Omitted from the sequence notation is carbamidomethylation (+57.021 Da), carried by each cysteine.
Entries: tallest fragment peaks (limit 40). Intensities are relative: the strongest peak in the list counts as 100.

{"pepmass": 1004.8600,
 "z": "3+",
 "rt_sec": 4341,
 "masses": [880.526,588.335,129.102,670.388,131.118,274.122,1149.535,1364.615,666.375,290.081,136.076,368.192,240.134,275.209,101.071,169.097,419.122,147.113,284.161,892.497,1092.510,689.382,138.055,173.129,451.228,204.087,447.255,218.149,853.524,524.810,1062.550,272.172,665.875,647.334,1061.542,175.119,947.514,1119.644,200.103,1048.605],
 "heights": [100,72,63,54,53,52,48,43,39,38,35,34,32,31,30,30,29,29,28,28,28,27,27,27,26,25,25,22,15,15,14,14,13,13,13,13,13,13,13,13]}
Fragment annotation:
147.113  y1 +K
218.149  y2 +A
447.255  y5 +SAA
647.334  y7 +AE
1092.510  y11
1149.535  y12 +G
1364.615  y14 +SQ
670.388  b7
880.526  b9 +PL
1048.605  b11 +PA
524.810  b11(2+)
1119.644  b12 +A
129.102  y1-H2O
169.097  b2-NH3
665.875  b14-H2O(2+)
666.375  b14-NH3(2+)
240.134  internal PAA
368.192  internal PAAQ
101.071  Q immonium
Sequence: KGTGVVQPLPAAQTVTVSQGSQTEAESAAAK with an M+1 precursor - 0.90
Elemental formula: C127H215N37O47; Monoisotopic mass: 3010.5571 Da; Cleavages seen: 11 of 30; Protein's organism: Homo sapiens; Neutral mass: 3011.558 Da (M+1 peak); Residues whose order the peaks leave open: K1-Q7, P8-L9, P10-A11, Q13-V17, S18-Q19, S21-E24, A25-E26, S27-A29

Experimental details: Taxon: Homo sapiens. The peptides result from digestion with trypsin. Fragmentation method: HCD.